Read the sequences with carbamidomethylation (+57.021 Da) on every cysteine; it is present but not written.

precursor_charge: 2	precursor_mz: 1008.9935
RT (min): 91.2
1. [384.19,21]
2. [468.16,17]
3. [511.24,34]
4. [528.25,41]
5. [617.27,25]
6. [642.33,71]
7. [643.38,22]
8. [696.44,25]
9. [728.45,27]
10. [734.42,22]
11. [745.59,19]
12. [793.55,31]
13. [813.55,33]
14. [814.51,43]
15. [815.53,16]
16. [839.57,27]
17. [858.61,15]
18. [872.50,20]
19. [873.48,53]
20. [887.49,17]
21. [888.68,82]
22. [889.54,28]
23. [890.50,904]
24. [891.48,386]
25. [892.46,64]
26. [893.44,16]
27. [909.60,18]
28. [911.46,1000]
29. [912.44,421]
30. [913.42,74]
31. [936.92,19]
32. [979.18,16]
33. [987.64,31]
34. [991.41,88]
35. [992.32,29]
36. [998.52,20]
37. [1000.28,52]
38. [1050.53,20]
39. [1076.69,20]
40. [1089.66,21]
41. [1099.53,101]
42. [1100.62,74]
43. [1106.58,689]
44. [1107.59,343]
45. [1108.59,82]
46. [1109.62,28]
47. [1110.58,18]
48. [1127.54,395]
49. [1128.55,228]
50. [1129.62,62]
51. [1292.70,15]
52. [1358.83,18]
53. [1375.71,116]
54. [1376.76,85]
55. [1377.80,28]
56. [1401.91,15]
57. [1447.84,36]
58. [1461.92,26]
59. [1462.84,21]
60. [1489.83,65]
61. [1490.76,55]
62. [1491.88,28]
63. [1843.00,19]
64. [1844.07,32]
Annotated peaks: 528.25: y5, 696.44: y7 +PA, 793.55: y8 +P, 890.50: y9 +P, 1106.58: y11 +SE, 1375.71: y14 +PGD, 888.68: y17++ +PFR, 642.33: b5, 911.46: b8 +PGD, 998.52: b9 +S, 1127.54: b10 +E, 1489.83: b14, 511.24: y5-NH3, 872.50: y9-H2O, 873.48: y9-NH3, 1089.66: y11-NH3, 1099.53: a10, 643.38: b5 isotope, 891.48: y9 isotope, 912.44: b8 isotope, 1107.59: y11 isotope, 1128.55: b10 isotope, 1376.76: y14 isotope, 1490.76: b14 isotope
Peptide candidates:
- [Formyl]-VNPFRPGDSEPPPAPGAQR, probability 85%
Precursor mass error: -4.4 ppm; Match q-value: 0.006; Source protein: Zyxin (ZYX, Q15942); Residues: 36-54; Species: Homo sapiens; Measured neutral mass: 2015.972 Da; Order not shown by the fragments: V1-N2, P3-R5, P6-D8, P13-A14, P15-R19

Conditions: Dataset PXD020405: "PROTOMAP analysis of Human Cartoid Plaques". Sample organism: Homo sapiens. Experimental condition: material: carotid atherosclerotic plaque tissue; clinical group: carotid atherosclerosis; method: SDS-PAGE in-gel tryptic digest, label-free LC-MS/MS; fraction: gel band 7. Protease used: trypsin. Note that fragmentation was by CID. The fragment scans are low resolution (about ±0.5 m/z).